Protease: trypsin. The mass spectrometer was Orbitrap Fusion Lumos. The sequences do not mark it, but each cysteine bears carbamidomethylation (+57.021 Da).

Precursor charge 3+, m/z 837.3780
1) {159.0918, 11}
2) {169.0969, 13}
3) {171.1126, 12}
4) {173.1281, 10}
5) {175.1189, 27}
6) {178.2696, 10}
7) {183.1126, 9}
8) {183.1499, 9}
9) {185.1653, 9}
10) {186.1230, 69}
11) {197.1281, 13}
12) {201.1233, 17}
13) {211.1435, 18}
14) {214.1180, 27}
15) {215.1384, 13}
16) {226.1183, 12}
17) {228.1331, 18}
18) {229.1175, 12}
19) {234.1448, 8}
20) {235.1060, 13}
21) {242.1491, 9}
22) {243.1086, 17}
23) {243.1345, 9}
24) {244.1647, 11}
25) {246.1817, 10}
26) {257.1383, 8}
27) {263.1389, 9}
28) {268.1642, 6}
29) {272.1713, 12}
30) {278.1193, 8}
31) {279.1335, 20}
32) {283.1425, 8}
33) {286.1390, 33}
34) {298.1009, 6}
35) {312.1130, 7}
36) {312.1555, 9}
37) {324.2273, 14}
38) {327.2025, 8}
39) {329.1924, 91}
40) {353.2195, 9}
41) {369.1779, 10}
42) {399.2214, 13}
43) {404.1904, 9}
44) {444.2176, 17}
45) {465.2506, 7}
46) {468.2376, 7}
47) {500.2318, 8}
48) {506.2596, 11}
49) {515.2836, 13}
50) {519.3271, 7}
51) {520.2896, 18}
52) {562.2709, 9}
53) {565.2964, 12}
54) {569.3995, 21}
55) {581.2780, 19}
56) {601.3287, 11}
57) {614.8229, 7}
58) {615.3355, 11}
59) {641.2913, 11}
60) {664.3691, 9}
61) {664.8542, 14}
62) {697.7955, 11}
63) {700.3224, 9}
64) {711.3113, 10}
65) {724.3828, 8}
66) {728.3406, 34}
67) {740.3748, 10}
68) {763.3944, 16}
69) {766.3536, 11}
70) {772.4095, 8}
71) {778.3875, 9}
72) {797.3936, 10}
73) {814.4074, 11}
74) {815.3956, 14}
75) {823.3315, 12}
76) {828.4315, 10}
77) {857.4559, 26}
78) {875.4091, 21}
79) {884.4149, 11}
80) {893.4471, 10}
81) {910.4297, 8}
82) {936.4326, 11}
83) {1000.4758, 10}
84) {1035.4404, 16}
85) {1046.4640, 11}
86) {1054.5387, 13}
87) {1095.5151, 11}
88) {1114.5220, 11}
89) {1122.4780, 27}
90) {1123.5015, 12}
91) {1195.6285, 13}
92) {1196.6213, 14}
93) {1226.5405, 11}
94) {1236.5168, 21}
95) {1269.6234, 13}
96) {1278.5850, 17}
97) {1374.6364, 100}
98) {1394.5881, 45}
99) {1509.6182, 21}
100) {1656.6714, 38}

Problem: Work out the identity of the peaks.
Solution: 175.1189 y1+ +R, 272.1713 y2+ +P, 329.1924 y3+ +G, 444.2176 y4+ +D, 581.2780 y5+ +H, 728.3406 y6+ +F, 875.4091 y7+ +F, 1035.4404 y8+ +C, 1122.4780 y9+ +S, 1236.5168 y10+ +N, 1394.5881 y12+ +GT, 697.7955 y12++, 1509.6182 y13+ +D, 1656.6714 y14+ +F, 214.1180 b2+ +NV, 327.2025 b3+ +L, 711.3113 y6-NH3+, 186.1230 a2+, 286.1390 int LDG, 399.2214 int LDGL

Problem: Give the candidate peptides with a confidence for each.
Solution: NVLDGLNQFDGTNSCFFHDGPR
Confidence: 0.99

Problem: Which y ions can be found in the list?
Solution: y1, y2, y3, y4, y5, y6, y7, y8, y9, y10, y12, y13 and y14.